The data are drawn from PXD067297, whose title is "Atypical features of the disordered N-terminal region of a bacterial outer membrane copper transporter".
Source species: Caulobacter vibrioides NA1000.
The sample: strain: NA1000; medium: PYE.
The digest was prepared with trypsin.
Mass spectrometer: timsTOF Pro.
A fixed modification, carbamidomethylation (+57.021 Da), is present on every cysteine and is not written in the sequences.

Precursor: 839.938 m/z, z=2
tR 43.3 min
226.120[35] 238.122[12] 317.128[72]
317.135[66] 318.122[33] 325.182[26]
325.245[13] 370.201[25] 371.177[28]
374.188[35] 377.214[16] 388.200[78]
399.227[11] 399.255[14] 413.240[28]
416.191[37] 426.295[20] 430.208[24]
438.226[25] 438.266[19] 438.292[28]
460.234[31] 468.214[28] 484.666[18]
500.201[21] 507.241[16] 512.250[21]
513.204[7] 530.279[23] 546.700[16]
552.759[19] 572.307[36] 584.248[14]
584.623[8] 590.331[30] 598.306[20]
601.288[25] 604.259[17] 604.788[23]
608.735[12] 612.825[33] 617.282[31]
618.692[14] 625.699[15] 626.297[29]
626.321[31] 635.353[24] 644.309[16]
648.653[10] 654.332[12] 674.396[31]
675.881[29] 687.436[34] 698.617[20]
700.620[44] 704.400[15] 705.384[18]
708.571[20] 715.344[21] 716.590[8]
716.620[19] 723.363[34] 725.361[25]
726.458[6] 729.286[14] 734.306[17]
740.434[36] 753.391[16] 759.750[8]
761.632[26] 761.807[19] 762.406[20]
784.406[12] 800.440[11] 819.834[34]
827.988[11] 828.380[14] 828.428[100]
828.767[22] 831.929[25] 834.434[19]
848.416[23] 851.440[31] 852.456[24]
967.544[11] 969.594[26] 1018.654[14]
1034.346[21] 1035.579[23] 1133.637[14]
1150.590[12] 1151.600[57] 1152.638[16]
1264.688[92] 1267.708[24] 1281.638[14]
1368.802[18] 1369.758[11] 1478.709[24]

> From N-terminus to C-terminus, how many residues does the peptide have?
Number of residues: 15.

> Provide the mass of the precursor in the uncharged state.
Result 1677.861 Da; calc: (m/z − 1.00728) × 2.

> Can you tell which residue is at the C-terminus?
E (glutamate).

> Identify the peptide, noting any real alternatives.
#1 VGCVIDAIKPTLTYE | secure

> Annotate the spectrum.
b8	828.428
a4	388.200
b3	317.128
b4	416.191
y6	723.363
y7	851.440
y5	626.297
b13-H2O^2	675.881
b12	1267.708
y9	1035.579
b7	715.344
y7-NH3	834.434
y4-H2O	507.241
y13-NH3^2	753.391
b6	644.309
y10	1150.590

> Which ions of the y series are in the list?
y5, y6, y7, y9 and y10.

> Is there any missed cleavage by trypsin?
None were missed.

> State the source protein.
Uncharacterized protein (CCNA_01026, A0A0H3C6A8), residues 108 to 122.